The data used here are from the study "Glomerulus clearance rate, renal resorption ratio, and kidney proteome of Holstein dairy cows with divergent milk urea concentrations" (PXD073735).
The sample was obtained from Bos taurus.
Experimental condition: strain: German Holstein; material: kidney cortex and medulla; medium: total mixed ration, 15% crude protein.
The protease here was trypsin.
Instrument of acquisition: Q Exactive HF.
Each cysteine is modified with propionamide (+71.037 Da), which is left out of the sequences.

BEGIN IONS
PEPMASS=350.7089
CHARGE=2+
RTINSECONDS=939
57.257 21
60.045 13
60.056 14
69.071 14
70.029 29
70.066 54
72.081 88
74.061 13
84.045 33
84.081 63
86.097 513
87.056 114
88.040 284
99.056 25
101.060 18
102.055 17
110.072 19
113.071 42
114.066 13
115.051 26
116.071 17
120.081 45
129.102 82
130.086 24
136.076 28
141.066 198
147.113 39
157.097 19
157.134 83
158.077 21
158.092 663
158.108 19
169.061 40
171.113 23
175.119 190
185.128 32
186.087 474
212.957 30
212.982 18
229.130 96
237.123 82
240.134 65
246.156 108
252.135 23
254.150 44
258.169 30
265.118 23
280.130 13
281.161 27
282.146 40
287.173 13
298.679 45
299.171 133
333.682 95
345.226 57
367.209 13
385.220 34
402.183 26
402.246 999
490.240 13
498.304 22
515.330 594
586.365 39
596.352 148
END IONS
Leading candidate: NAIGVAR
Confidence: near certain, 99%
Formula: C29H53N11O9
Monoisotopic mass: 699.4028 Da
Matched intensity: 72%
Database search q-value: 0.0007
From protein: N(4)-(Beta-N-acetylglucosaminyl)-L-asparaginase (AGA, F1MGY9)
Location: 110-116
Organism: Bos taurus
Measured neutral mass: 699.403 Da
Marked peaks:
ion	m/z
imm. V	72.08
imm. L/I	86.10
a1	87.06
int(GV-CO)	129.10
int(GV)	157.10
int(AI-CO)	157.13
a2	158.09
b2-NH3	169.06
int(IG)	171.11
y1	175.12
int(AI)	185.13
b2	186.09
y2-NH3	229.13
y2	246.16
y5²⁺	258.17
b3-H2O	281.16
b3-NH3	282.15
b3	299.17
y3	345.23
y4-NH3	385.22
y4	402.25
y5-NH3	498.30
y5	515.33
y6	586.37